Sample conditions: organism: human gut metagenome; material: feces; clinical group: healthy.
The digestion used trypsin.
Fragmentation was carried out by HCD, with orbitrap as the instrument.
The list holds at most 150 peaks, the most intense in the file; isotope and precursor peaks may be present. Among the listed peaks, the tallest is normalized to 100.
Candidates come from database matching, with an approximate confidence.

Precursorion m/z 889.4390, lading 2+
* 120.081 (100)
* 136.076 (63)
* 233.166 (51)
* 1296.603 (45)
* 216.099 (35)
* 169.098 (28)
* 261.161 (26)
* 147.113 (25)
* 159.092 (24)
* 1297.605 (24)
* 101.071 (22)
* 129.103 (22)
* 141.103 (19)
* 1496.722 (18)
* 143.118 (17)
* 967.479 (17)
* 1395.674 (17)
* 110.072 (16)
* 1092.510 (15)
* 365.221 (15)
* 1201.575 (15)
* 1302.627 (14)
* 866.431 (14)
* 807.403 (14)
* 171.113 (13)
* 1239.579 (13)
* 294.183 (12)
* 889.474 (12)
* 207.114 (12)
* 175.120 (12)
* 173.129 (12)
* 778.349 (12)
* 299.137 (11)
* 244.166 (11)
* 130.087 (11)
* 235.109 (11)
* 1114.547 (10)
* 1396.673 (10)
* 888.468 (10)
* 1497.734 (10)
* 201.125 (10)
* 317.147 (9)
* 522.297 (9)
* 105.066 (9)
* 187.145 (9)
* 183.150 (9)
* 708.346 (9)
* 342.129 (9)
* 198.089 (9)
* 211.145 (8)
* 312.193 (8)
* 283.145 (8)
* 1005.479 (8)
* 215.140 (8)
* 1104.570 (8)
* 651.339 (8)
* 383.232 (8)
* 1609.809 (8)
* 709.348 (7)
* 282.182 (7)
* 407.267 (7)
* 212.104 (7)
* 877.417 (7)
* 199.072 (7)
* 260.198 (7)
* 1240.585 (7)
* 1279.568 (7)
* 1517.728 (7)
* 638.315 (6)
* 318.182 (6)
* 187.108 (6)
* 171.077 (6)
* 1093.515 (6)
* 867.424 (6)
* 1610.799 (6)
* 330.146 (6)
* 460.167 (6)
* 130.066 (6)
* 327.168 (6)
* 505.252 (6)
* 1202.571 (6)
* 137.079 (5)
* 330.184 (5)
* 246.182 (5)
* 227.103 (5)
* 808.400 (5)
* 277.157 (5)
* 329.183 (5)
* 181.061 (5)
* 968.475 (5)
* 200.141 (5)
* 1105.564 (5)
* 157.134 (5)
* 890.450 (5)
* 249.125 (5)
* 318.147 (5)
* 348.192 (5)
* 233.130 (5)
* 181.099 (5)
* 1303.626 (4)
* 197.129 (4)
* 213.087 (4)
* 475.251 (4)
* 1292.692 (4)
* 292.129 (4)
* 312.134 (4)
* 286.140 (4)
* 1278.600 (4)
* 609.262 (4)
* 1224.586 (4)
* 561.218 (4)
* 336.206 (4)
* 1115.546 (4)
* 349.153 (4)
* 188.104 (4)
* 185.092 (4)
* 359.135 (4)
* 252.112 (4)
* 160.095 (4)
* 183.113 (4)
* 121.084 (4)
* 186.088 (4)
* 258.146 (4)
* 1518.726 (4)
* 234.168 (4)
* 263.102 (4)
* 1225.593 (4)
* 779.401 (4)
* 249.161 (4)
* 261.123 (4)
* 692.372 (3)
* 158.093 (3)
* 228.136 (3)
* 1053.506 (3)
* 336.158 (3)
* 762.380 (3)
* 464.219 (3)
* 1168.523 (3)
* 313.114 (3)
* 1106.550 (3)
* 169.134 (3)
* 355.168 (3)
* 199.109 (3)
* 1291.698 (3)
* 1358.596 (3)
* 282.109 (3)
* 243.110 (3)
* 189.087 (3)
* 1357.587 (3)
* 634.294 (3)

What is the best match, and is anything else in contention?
{"APLTVGFSQVGSESGWR": "90%"}

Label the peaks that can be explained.
  175.12 y1
  505.25 y4
  634.29 y5
  778.35 y7
  877.42 y8
  1005.48 y9
  1092.51 y10
  1239.58 y11
  1296.60 y12
  1395.67 y13
  1496.72 y14
  1609.81 y15
  169.10 b2
  282.18 b3
  383.23 b4
  158.09 y1-NH3
  1278.60 y12-H2O
  1279.57 y12-NH3
  365.22 b4-H2O
  141.10 a2
  258.15 internal TVG
  292.13 internal GFS
  294.18 internal PLT-H2O
  312.19 internal PLT
  101.07 imm(Q)
  120.08 imm(F)
  159.09 imm(W)
  121.08 imm(F) isotope
  160.10 imm(W) isotope
  1093.52 y10 isotope
  1240.59 y11 isotope
  1297.61 y12 isotope
  1396.67 y13 isotope
  1497.73 y14 isotope
  1610.80 y15 isotope

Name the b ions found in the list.
b2, b3 and b4.

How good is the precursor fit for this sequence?
Referenced to the computed m/z of 889.4470, the error is -9.0 ppm.

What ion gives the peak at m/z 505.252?
Ion: y4. m/z: 505.252. Corresponds to the last 4 residues (SGWR), charge 1+.